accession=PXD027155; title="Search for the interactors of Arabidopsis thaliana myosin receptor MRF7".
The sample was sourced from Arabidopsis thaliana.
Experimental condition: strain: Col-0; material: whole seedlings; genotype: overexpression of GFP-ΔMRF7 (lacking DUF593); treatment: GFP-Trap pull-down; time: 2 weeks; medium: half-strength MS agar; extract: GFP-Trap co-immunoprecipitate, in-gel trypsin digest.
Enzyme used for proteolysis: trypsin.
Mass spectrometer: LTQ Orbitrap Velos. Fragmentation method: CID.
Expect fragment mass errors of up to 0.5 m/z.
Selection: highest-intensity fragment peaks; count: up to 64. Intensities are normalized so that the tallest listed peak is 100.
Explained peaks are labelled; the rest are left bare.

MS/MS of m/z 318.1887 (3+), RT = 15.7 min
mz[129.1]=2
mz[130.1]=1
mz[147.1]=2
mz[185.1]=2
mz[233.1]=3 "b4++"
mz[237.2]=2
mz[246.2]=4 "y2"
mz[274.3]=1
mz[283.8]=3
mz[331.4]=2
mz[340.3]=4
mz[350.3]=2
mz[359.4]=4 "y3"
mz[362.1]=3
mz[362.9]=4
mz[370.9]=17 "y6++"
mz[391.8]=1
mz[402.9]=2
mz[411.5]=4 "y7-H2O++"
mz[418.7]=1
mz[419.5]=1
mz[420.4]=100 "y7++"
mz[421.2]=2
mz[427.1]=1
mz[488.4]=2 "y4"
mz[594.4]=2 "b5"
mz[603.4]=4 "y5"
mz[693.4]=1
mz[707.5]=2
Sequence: IVHDELVK
Match probability: 99%
Mods: none
Elemental formula: C43H73N11O13
Error: +5.6 ppm
Residues whose order the peaks leave open: V7-K8